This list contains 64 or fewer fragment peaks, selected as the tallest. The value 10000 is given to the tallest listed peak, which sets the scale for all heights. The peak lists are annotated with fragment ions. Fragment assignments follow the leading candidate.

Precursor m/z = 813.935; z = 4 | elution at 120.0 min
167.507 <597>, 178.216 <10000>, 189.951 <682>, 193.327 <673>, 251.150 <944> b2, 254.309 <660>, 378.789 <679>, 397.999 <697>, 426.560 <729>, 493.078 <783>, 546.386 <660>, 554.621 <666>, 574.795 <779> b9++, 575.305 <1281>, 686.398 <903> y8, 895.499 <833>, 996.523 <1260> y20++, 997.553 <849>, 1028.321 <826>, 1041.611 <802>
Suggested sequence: IHFHTLVYHILATVDGHWANQLAAVAAGAR
Conf.: tentative, 60%
Observed mass: 3251.711 Da

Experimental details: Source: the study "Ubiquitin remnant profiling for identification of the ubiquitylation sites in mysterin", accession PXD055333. Species sampled: Homo sapiens. Experimental condition: strain: HEK293T; material: cells; genotype: mysterin RING finger and RZ finger mutant (H4014N/H4509A) overexpression; extract: K-ε-GG ubiquitin remnant peptide enrichment. Proteolytic enzyme: trypsin. Fragmentation by HCD; spectra measured on Orbitrap Fusion Lumos.